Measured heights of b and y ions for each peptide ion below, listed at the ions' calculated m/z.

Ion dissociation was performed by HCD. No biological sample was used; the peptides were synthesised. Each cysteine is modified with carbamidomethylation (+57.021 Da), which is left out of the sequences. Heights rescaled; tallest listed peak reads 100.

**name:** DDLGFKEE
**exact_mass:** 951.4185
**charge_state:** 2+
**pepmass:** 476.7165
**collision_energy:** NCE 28
148.060 9 y1
231.061 44 b2
276.637 1 y4++
277.103 2 y2
344.145 8 b3
361.690 14 y6++
401.167 5 b4
405.198 27 y3
548.235 2 b5
552.266 21 y4
609.288 100 y5
676.330 1 b6
722.372 27 y6
805.373 3 b7
837.399 1 y7

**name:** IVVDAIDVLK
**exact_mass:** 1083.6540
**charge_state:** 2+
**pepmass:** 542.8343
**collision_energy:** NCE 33
147.113 12 y1
213.160 82 b2
260.197 14 y2
312.228 2 b3
359.265 17 y3
427.255 3 b4
436.758 1 y8++
474.292 21 y4
498.292 3 b5
587.376 9 y5
611.376 1 b6
658.413 27 y6
726.403 4 b7
773.440 47 y7
825.472 1 b8
872.509 100 y8
971.577 15 y9

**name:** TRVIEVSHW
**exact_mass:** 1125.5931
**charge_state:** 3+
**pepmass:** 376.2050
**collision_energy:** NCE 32
205.097 5 y1
258.156 100 b2
342.156 42 y2
357.224 93 b3
429.188 35 y3
470.309 49 b4
528.257 18 y4
599.351 33 b5
657.299 9 y5

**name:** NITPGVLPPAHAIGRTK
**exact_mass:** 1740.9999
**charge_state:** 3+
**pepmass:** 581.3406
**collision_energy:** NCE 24
147.113 1 y1
228.134 27 b2
329.182 17 b3
524.307 10 y10++
549.309 1 b11++
574.367 1 y5
630.383 1 y12++
658.893 5 y13++
707.420 100 y14++
757.944 43 y15++
950.553 1 y9
1047.606 5 y10

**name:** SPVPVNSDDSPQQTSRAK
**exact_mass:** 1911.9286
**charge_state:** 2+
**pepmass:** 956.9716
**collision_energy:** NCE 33
185.092 56 b2
284.160 23 b3
381.213 10 b4
562.331 14 y5
690.389 10 y6
717.334 32 y13++
815.395 100 y15++
864.929 13 y16++
915.501 47 y8
1002.533 63 y9
1117.560 32 y10
1319.619 23 y12
1433.661 23 y13
1629.783 52 y15

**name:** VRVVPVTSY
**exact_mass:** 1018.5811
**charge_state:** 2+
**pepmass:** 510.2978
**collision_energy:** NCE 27
182.081 70 y1
227.660 1 b4++
256.177 2 b2
269.113 100 y2
276.187 24 b5++
325.721 3 b6++
355.245 2 b3
370.161 20 y3
376.245 11 b7++
419.761 3 b8++
454.314 56 b4
469.229 1 y4
551.366 2 b5
566.282 20 y5
650.435 92 b6
751.482 91 b7
838.515 46 b8

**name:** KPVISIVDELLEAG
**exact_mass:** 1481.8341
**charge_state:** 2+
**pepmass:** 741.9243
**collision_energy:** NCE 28
147.076 17 y2
276.119 14 y3
325.223 5 b3
389.203 4 y4
438.307 9 b4
491.284 25 b9++
525.340 6 b5
547.826 29 b10++
604.368 14 b11++
638.424 12 b6
668.890 16 b12++
737.492 11 b7
852.519 9 b8
981.562 57 b9
1094.646 100 b10
1207.730 42 b11
1336.772 11 b12

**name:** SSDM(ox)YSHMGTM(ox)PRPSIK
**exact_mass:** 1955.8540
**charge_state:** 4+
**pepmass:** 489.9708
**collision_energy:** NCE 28
147.113 28 y1
175.071 26 b2
290.098 2 b3
412.648 2 b7++
424.218 6 y11+++
453.229 8 y12+++
501.774 13 y9++
507.583 11 y13+++
556.595 32 y14+++
567.294 20 y10++
594.937 100 y15+++
623.948 65 y16+++
635.823 20 y11++
679.339 16 y12++
697.436 3 y6
760.871 19 y13++
834.389 3 y14++
849.339 6 b15++

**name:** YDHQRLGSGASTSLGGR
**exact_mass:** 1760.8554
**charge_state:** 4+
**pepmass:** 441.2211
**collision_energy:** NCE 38
175.119 24 y1
201.627 1 y4++
232.140 7 y2
279.098 2 b2
289.162 100 y3
350.662 4 b5++
402.246 34 y4
407.204 1 b6++
416.156 8 b3
435.714 3 b7++
479.230 6 b8++
489.278 26 y5
507.741 26 b9++
543.260 10 b10++
586.776 3 b11++
590.326 2 y6
700.316 3 b5
870.422 1 b7
1014.475 4 b9
1085.512 3 b10

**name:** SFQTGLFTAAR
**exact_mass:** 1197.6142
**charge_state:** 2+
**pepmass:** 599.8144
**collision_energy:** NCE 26
175.119 6 y1
235.108 29 b2
246.156 6 y2
283.158 1 y5++
317.193 11 y3
339.700 1 y6++
363.166 21 b3
368.211 1 y7++
418.241 28 y4
464.214 15 b4
482.764 26 y9++
521.235 5 b5
556.298 3 y10++
565.309 60 y5
634.320 5 b6
678.393 22 y6
735.415 75 y7
781.388 2 b7
836.462 100 y8
882.436 1 b8
964.521 37 y9

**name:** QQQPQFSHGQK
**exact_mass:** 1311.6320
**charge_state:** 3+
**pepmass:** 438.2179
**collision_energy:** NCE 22
147.113 2 y1
235.130 1 y4++
257.124 6 b2
278.646 2 y5++
332.193 2 y3
352.180 5 y6++
385.183 2 b3
416.209 3 y7++
464.735 100 y8++
469.252 3 y4
482.236 1 b4
528.765 7 y9++
556.284 5 y5
583.771 3 b10++
592.794 1 y10++
610.294 1 b5
703.352 8 y6
831.411 1 y7
928.464 1 y8